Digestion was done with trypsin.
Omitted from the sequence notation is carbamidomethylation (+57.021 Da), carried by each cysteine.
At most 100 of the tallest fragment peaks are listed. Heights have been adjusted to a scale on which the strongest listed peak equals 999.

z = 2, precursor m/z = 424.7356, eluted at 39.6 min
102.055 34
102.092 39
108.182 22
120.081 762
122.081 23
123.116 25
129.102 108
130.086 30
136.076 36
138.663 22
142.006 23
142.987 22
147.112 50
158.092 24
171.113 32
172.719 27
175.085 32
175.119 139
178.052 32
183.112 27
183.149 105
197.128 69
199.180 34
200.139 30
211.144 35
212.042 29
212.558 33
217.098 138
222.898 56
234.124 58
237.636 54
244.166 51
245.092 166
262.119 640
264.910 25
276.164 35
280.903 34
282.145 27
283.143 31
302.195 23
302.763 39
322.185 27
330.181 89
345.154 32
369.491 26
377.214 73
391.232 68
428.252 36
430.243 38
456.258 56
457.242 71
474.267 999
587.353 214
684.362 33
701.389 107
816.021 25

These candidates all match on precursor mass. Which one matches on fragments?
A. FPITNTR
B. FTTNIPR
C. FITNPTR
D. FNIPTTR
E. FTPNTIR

Answer: D

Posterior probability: 0.99
What each peak is:
F immonium: 120.081
y1-NH3: 158.092
y1: 175.119
internal-IP-CO: 183.149
internal-IP: 211.144
a2: 234.124
y4++: 237.636
b2-NH3: 245.092
b2: 262.119
y2: 276.164
y3: 377.214
y4-H2O: 456.258
y4-NH3: 457.242
y4: 474.267
y5: 587.353
y6-NH3: 684.362
y6: 701.389